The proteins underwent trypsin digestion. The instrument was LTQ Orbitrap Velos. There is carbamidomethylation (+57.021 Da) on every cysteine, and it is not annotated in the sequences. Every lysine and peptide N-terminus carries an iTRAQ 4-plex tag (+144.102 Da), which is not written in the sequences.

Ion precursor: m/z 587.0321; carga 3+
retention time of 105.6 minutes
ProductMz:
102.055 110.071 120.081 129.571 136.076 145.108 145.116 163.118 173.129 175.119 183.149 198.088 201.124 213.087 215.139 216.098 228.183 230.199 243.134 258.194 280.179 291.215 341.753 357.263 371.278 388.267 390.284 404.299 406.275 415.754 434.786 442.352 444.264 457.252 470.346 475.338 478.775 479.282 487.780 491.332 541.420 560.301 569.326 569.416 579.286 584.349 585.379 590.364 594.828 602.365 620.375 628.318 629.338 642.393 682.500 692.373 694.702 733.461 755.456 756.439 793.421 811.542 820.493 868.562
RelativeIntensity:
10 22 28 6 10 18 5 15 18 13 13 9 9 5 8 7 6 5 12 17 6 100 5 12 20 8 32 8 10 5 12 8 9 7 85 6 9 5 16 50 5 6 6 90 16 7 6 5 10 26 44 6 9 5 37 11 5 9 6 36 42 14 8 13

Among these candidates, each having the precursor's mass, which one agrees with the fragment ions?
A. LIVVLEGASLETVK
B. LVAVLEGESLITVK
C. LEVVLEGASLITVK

A, which is LIVVLEGASLETVK. The counts of b and y ions that match are 13 for A, 6 for B and 5 for C.

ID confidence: very high, 99%
Peaks accounted for:
mz,ion
102.055,imm. E
145.108,cleaved tag
173.129,SL-CO internal
198.088,GAS-H2O internal
201.124,SL internal
215.139,LE-CO internal
216.098,GAS internal
230.199,a1+
243.134,LE internal
258.194,b1+
291.215,y1+
371.278,b2+
390.284,y2+
442.352,a3+
470.346,b3+
491.332,y3+
541.420,a4+
569.416,b4+
602.365,y4-H2O+
620.375,y4+
682.500,b5+
733.461,y5+
811.542,b6+
820.493,y6+
868.562,b7+